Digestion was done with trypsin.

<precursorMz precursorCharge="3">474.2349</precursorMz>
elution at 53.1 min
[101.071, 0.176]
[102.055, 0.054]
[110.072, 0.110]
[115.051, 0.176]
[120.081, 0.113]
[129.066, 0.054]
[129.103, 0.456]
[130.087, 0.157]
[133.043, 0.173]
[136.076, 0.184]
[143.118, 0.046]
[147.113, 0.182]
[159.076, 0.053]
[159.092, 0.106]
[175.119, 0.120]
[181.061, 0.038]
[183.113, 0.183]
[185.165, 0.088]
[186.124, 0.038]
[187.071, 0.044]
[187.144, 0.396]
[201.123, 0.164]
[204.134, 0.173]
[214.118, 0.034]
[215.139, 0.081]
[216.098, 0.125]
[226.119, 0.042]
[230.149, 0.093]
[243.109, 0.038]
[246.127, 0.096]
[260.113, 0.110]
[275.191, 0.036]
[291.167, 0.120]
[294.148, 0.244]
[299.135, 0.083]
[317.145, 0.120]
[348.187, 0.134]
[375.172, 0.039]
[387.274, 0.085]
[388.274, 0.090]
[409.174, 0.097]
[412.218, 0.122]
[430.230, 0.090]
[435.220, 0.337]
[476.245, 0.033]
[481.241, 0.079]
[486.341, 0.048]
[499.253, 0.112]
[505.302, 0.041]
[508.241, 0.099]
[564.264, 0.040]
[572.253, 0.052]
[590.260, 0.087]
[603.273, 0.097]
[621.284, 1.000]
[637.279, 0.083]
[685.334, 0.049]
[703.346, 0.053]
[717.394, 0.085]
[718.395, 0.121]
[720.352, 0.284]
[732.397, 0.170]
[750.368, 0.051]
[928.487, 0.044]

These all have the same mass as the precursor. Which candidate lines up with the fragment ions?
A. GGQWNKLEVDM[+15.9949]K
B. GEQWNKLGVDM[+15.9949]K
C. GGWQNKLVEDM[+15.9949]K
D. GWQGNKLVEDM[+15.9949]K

GGQWNKLEVDM[+15.9949]K, labeled A. b and y ion matches: 8 for A, 5 for B, 6 for C and 5 for D.

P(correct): 99%
Fragment annotation: 147.113 [y1] | 294.148 [y2] | 409.174 [y3] | 508.241 [y4] | 637.279 [y5] | 750.368 [y6] | 115.051 [b2] | 243.109 [b3] | 129.103 [y1-H2O] | 130.087 [y1-NH3] | 230.149 [y2-CH4SO] | 101.071 [immonium Q] | 102.055 [immonium E] | 159.092 [immonium W]